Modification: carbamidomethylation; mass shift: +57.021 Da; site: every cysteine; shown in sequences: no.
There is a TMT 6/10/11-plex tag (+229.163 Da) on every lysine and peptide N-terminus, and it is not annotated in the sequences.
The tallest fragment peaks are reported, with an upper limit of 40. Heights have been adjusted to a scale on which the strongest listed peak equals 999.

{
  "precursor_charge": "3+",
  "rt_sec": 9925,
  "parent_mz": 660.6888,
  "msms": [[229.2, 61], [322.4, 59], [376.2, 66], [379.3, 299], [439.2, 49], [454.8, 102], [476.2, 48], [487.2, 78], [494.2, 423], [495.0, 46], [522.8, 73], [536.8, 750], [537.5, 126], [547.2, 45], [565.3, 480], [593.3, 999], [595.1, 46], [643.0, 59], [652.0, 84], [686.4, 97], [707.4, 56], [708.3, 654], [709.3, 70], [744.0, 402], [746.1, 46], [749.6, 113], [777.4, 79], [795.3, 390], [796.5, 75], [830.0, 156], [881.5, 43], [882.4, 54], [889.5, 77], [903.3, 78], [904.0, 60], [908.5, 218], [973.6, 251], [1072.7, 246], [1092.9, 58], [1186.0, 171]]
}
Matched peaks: 379.3 is y3 +GFR, 494.2 is y4 +D, 565.3 is y5 +A, 795.3 is y7 +MV, 908.5 is y8 +L, 454.8 is y8++, 686.4 is b4, 973.6 is b7 +DGD, 1072.7 is b8 +V, 536.8 is b8++, 593.3 is b9++ +L, 708.3 is b11++ +MV, 744.0 is b12++ +A, 830.0 is b14++ +DG, 904.0 is b15++ +F, 476.2 is y4-H2O, 547.2 is y5-H2O, 777.4 is y7-H2O, 796.5 is y7 M+1
Candidate peptides:
1. LLMVDGDVLMVADGFR 99%
Molecular formula: C85[13C]4H147N20[15N]O25S2 | Precursor error: +1.1 ppm | Bond coverage: 9 of 15 | Source protein: Auxin transport protein BIG (PAPYR_8637, A0ABQ8UET3) | Measured neutral mass: 1979.045 Da

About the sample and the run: Sample from Paratrimastix pyriformis. The sample: material: cells; tmt channels: differential centrifugation subcellular fractions (LOPIT). Proteins were digested with trypsin. Acquired on Orbitrap Fusion with CID. Fragment tolerance: 0.5 m/z.